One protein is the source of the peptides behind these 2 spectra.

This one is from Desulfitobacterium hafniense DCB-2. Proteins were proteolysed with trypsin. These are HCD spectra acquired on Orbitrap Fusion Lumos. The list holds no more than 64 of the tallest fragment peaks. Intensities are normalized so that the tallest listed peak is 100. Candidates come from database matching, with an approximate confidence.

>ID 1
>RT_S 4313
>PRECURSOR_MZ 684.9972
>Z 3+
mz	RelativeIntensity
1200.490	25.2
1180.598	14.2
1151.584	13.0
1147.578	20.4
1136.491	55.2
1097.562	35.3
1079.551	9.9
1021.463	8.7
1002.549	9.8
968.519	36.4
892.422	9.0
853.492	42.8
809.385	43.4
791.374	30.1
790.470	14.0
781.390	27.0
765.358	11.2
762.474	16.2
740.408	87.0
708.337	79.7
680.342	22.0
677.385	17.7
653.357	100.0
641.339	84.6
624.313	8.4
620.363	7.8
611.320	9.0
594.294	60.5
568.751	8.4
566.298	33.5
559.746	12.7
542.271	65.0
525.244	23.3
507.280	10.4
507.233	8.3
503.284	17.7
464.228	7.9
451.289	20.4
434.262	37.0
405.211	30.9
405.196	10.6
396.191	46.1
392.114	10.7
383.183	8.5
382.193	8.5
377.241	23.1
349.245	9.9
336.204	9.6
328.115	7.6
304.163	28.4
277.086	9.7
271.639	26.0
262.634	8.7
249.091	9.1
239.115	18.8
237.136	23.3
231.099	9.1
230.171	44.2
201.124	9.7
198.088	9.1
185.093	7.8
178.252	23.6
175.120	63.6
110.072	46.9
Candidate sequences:
1) [+229.1629]-FGC[+57.0215]NTM[+15.9949]EDIVVHTER [99%]
Assigned peaks: 110.07: Imm-H; 175.12: y1; 230.17: whole tag; 231.10: internal TE; 237.14: internal VH; 239.12: internal HT; 249.09: internal TM[+15.9949]; 262.63: y4-H2O^2+; 271.64: y4^2+; 277.09: internal M[+15.9949]E; 304.16: y2; 336.20: internal VVH; 349.25: a1; 377.24: b1; 392.11: internal M[+15.9949]ED; 405.21: y3; 434.26: b2; 525.24: y4-NH3; 542.27: y4; 566.30: a3; 594.29: b3; 624.31: y5-NH3; 641.34: y5; 680.34: a4; 708.34: b4; 740.41: y6; 781.39: a5; 791.37: b5-H2O; 809.39: b5; 853.49: y7; 892.42: b6-CH4SO; 968.52: y8; 1021.46: b7-CH4SO; 1079.55: y9-H2O; 1097.56: y9; 1136.49: b8-CH4SO; 1180.60: y10-CH4SO; 1200.49: b8

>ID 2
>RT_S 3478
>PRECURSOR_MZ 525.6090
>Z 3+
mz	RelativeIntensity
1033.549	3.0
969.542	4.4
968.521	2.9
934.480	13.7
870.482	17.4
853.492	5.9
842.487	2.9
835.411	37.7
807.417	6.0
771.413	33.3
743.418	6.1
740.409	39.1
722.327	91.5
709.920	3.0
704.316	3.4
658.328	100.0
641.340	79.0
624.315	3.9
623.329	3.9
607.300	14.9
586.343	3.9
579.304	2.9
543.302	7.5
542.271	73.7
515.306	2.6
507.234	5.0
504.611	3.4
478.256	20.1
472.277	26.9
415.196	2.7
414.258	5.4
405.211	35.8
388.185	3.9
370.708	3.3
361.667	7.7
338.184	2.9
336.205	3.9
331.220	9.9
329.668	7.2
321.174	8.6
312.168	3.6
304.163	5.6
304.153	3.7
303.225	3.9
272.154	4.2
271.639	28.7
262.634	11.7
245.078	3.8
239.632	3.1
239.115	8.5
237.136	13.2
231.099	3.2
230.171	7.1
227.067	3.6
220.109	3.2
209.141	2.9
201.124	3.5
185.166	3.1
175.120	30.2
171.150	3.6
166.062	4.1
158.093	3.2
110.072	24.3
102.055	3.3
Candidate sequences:
1) [+229.1629]-TM[+15.9949]EDIVVHTER [99%]
Assigned peaks: 102.06: Imm-E; 110.07: Imm-H; 158.09: y1-NH3; 175.12: y1; 209.14: internal VH-CO; 227.07: internal ED-H2O; 230.17: whole tag; 231.10: internal TE; 237.14: internal VH; 239.12: internal HT; 245.08: internal ED; 262.63: y4-H2O^2+; 271.64: y4^2+; 303.23: a1; 304.16: y2; 312.17: y5-H2O^2+; 321.17: y5^2+; 331.22: b1; 336.21: internal VVH; 338.18: internal VHT; 370.71: y6^2+; 388.19: y3-NH3; 405.21: y3; 414.26: b2-CH4SO; 478.26: b2; 542.27: y4; 543.30: b3-CH4SO; 579.30: a3; 607.30: b3; 623.33: y5-H2O; 624.32: y5-NH3; 641.34: y5; 658.33: b4-CH4SO; 704.32: b4-H2O; 722.33: b4; 740.41: y6; 771.41: b5-CH4SO; 807.42: a5; 835.41: b5; 853.49: y7; 870.48: b6-CH4SO; 934.48: b6; 968.52: y8; 1033.55: b7

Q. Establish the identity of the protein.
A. Global transcriptional regulator CodY (codY, B8FRG7).

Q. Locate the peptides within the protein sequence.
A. FGCNTMEDIVVHTER (58-72), TMEDIVVHTER (62-72).

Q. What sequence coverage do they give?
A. They account for 15 of the protein's 262 residues (6%).